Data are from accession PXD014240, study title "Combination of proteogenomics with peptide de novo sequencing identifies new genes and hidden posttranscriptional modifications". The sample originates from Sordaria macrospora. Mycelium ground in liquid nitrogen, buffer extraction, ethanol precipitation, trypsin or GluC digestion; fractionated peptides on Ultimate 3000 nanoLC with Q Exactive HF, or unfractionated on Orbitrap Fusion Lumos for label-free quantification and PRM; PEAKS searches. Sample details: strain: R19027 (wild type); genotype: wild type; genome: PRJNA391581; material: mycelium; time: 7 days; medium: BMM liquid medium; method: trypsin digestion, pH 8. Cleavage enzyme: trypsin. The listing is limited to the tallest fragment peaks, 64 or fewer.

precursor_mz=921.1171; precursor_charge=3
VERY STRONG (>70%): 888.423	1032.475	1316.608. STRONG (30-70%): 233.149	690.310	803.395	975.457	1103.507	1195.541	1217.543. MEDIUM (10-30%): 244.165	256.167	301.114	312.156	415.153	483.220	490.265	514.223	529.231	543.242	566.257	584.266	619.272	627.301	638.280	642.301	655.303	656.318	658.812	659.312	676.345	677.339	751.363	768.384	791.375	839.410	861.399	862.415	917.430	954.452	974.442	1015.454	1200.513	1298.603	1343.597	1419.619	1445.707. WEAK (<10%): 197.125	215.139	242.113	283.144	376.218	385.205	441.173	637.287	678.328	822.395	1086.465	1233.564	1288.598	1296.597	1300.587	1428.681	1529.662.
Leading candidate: FPSESAAINGENVPVDGNTAIADTGTTL, probability 0.90
Mods: none; Calculated monoisotopic mass: 2760.3090 Da; Mass error: +7.4 ppm; Share of listed intensity explained: 39%; Cleavages seen: 10 of 27; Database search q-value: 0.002; Organism: Sordaria macrospora; Observed mass: 2760.329 Da
Fragment annotation: [(215.14, "y(2)-H2O"), (233.15, "y(2)"), (256.17, "internal AAI"), (301.11, "internal NGE"), (312.16, "internal PVD"), (483.22, "internal PVDGN"), (543.24, "internal PSESAA"), (584.27, "internal PVDGNT"), (619.27, "b(6)"), (678.33, "y(7)"), (690.31, "b(7)"), (803.40, "b(8)"), (917.43, "b(9)"), (974.44, "b(10)"), (1086.47, "b(11)-NH3"), (1103.51, "b(11)"), (1200.51, "b(12)-NH3"), (1217.54, "b(12)"), (1298.60, "b(13)-H2O"), (1316.61, "b(13)"), (1428.68, "y(15)-NH3"), (1445.71, "y(15)")]